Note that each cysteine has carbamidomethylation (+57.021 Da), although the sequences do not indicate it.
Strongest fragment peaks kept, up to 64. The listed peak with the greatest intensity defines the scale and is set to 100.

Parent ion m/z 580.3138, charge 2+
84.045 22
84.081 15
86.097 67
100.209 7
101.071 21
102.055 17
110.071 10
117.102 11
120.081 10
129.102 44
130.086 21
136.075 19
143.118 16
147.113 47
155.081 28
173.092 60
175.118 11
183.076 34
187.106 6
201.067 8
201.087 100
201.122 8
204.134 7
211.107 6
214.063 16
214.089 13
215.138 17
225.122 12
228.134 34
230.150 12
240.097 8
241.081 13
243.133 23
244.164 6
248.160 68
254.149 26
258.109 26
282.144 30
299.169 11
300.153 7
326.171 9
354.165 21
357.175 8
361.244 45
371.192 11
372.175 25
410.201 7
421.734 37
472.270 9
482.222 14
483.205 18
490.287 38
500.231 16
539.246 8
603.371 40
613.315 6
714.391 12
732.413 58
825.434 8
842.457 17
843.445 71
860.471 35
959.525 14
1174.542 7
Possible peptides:
* EAVQELEITK (prob. 99%)
PTMs: none; Calculated monoisotopic mass: 1158.6132 Da; Matched intensity: 78%; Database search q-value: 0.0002; Precursor neutral mass: 1158.613 Da; Order taken from the database: E1-A2
Annotation:
84.045 22 imm(E-18)
84.081 15 imm(K-17)
86.097 67 imm(L/I)
100.209 7 unassigned
101.071 21 imm(Q)
102.055 17 a1
110.071 10 unassigned
117.102 11 unassigned
120.081 10 unassigned
129.102 44 y1-18
130.086 21 y1-17
136.075 19 unassigned
143.118 16 unassigned
147.113 47 y1
155.081 28 unassigned
173.092 60 a2
175.118 11 unassigned
183.076 34 b2-18
187.106 6 unassigned
201.067 8 unassigned
201.087 100 b2
201.122 8 unassigned
204.134 7 unassigned
211.107 6 unassigned
214.063 16 unassigned
214.089 13 unassigned
215.138 17 internal-IT
225.122 12 internal-EL-18
228.134 34 internal-VQ
230.150 12 y2-18
240.097 8 internal-QE-18
241.081 13 unassigned
243.133 23 internal-EL
244.164 6 unassigned
248.160 68 y2
254.149 26 unassigned
258.109 26 internal-QE
282.144 30 b3-18
299.169 11 internal-AVQ
300.153 7 b3
326.171 9 unassigned
354.165 21 internal-ELE-18
357.175 8 internal-VQE
361.244 45 y3
371.192 11 internal-QEL
372.175 25 internal-ELE
410.201 7 b4-18
421.734 37 y7-18(2+)
472.270 9 unassigned
482.222 14 unassigned
483.205 18 unassigned
490.287 38 y4
500.231 16 internal-QELE
539.246 8 b5-18
603.371 40 y5
613.315 6 unassigned
714.391 12 unassigned
732.413 58 y6
825.434 8 unassigned
842.457 17 y7-18
843.445 71 y7-17
860.471 35 y7
959.525 14 unassigned
1174.542 7 unassigned

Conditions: Species in the dataset: Bos taurus and Mus musculus. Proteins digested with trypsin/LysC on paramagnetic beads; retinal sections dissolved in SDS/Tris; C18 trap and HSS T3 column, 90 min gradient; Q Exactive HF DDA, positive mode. The sample: material: retina serial section; section number: 5. Proteins were subjected to digestion with trypsin. Instrument: Q Exactive HF, HCD.